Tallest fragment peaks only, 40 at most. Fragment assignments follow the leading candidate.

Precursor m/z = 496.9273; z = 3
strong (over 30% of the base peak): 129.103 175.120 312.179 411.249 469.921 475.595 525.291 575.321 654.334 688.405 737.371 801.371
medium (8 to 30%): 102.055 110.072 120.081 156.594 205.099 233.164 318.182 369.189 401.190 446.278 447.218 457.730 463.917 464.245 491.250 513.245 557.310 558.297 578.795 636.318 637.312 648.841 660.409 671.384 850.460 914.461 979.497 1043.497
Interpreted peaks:
m/z 102.055: imm. E
m/z 110.072: imm. H
m/z 120.081: imm. F
m/z 156.594: y2^2
m/z 175.120: y1
m/z 205.099: internal GF
m/z 312.179: y2
m/z 318.182: internal GFI
m/z 369.189: y6-64^2
m/z 401.190: y6^2
m/z 411.249: y3
m/z 446.278: b4
m/z 457.730: y7^2
m/z 475.595: precursor-64^3
m/z 491.250: precursor-17^3
m/z 513.245: y8-18^2
m/z 525.291: y4
m/z 557.310: b5-18
m/z 558.297: b5-17
m/z 575.321: b5
m/z 578.795: y9^2
m/z 636.318: y5-18
m/z 637.312: y5-17
m/z 654.334: y5
m/z 660.409: a6
m/z 671.384: b6-17
m/z 688.405: b6
m/z 737.371: y6-64
m/z 801.371: y6
m/z 850.460: y7-64
m/z 914.461: y7
m/z 979.497: y8-64
m/z 1043.497: y8
Suggested sequence: KGFIEIM(ox)ENVHR
Confidence: firm
Modifications: oxidation on M7
Theoretical neutral mass: 1487.7555 Da
Mass error: +3.1 ppm
Matched intensity: 85%
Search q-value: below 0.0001
From protein: Acetyltransferase (SAMN02745219_01243, A0A1M6ELP2)
Measured neutral mass: 1487.760 Da

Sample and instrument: The sample was prepared from Desulfofundulus sp. TPOSR. Experimental condition: strain: TPOSR (DSM 110707); genome: GCF_011393055.1; material: cells; treatment: lactate (20 mM) as electron donor; time: mid-exponential phase. The protease used was trypsin. The mass spectrometer used was Orbitrap Exploris 480, with HCD as the fragmentation method.